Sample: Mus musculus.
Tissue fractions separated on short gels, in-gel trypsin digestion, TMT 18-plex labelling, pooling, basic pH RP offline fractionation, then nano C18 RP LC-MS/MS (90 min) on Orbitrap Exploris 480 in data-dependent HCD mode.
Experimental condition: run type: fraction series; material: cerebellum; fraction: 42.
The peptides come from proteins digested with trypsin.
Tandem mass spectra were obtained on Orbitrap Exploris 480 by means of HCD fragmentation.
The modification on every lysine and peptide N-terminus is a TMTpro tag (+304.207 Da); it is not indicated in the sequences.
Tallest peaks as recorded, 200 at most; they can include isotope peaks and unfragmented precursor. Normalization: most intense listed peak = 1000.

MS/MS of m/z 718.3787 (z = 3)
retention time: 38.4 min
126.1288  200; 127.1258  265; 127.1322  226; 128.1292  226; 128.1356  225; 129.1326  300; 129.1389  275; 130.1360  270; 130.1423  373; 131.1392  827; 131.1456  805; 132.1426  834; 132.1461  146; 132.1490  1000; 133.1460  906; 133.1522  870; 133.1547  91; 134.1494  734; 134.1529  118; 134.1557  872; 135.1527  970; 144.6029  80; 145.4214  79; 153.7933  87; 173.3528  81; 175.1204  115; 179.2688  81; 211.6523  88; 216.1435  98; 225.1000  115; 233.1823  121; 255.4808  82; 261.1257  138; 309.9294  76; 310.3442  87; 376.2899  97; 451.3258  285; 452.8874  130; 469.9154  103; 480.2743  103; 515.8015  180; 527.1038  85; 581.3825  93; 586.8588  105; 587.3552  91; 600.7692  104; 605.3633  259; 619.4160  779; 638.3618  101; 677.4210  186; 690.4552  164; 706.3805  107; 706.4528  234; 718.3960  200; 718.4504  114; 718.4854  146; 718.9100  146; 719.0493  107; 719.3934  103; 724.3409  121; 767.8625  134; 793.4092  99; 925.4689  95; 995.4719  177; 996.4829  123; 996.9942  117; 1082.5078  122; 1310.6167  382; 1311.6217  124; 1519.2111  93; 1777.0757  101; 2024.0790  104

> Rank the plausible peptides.
1. GSGEASSDSIDHSPAK, probability 0.99

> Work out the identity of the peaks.
451.3258: y1+ | 619.4160: y3+ | 706.4528: y4+ | 706.3805: b5+ | 793.4092: b6+ | 995.4719: b8+ | 1082.5078: b9+ | 1310.6167: b11+ | 724.3409: b12++ | 767.8625: b13++ | 225.1000: int. HS | 126.1288: reporter | 127.1258: reporter | 127.1322: reporter | 128.1292: reporter | 128.1356: reporter | 129.1326: reporter | 129.1389: reporter | 130.1360: reporter | 130.1423: reporter | 131.1392: reporter | 131.1456: reporter | 132.1426: reporter | 132.1461: reporter | 132.1490: reporter | 133.1460: reporter | 133.1522: reporter | 133.1547: reporter | 134.1494: reporter | 134.1529: reporter | 134.1557: reporter | 135.1527: reporter | 996.4829: b8+ isotope | 1311.6217: b11+ isotope

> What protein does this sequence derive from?
Histone-lysine N-methyltransferase SUV39H2 (Suv39h2, Q9EQQ0), residues 443 to 458.

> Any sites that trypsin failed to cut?
Count: 0.

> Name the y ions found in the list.
y1, y3 and y4.